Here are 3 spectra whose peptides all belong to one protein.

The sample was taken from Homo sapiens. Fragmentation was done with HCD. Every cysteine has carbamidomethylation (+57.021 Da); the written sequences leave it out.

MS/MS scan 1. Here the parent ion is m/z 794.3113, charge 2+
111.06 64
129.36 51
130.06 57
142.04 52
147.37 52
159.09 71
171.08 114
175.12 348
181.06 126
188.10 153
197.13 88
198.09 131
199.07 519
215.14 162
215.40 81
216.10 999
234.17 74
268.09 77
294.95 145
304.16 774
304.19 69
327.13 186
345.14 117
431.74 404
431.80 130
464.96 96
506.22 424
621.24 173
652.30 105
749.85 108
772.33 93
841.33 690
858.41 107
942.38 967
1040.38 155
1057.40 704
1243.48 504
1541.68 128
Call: NTEWDTGYDSDER, 0.99
Ions assigned: 159.09 = imm W; 175.12 = y1; 188.10 = a2; 198.09 = b2-H2O; 199.07 = b2-NH3; 216.10 = b2; 304.16 = y2; 327.13 = b3-H2O; 345.14 = b3; 506.22 = y4; 621.24 = y5; 841.33 = y7; 942.38 = y8; 1040.38 = y9-NH3; 1057.40 = y9; 1243.48 = y10

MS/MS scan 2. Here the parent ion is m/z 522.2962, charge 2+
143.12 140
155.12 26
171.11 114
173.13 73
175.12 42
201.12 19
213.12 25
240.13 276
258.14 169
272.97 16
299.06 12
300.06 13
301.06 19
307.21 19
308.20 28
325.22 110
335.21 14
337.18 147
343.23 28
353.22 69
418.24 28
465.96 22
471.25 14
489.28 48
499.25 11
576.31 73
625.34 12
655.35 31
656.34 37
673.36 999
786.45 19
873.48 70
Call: GLSIPSASGVR, 0.99
Ions assigned: 143.12 = a2; 171.11 = b2; 173.13 = int(LS-CO); 175.12 = y1; 201.12 = int(LS); 240.13 = b3-H2O; 258.14 = b3; 337.18 = y7 2+; 353.22 = b4-H2O; 418.24 = y4; 489.28 = y5; 499.25 = int(PSASGV); 576.31 = y6; 655.35 = y7-H2O; 656.34 = y7-NH3; 673.36 = y7; 786.45 = y8; 873.48 = y9

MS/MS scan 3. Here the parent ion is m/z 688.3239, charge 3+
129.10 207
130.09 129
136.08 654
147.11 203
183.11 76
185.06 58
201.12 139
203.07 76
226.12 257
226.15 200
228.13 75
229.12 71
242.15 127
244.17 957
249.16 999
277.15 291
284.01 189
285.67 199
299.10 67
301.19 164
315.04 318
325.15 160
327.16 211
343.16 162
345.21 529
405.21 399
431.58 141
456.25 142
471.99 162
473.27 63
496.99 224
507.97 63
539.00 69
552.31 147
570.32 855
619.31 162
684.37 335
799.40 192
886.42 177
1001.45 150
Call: YIQVDLEGGSDSDNPQTPK, 0.99
Ions assigned: 129.10 = y1-H2O; 130.09 = y1-NH3; 136.08 = imm Y; 147.11 = y1; 185.06 = int(SD-H2O); 201.12 = int(DL-CO); 203.07 = int(SD); 226.12 = int(PQ); 226.15 = y2-H2O; 228.13 = y4-H2O 2+; 229.12 = int(DL); 242.15 = int(IQ); 244.17 = y2; 249.16 = a2; 277.15 = b2; 285.67 = y5 2+; 327.16 = int(PQT); 343.16 = int(QVD); 345.21 = y3; 405.21 = b3; 456.25 = y4-NH3; 473.27 = y4; 552.31 = y5-H2O; 570.32 = y5; 619.31 = b5; 684.37 = y6; 799.40 = y7; 886.42 = y8; 1001.45 = y9

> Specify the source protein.
Fibroblast growth factor receptor substrate 2 (FRS2, Q8WU20).

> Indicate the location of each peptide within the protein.
NTEWDTGYDSDER (283-295), GLSIPSASGVR (311-321), YIQVDLEGGSDSDNPQTPK (436-454).

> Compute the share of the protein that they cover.
Covered: 43 of 508 residues = 8%.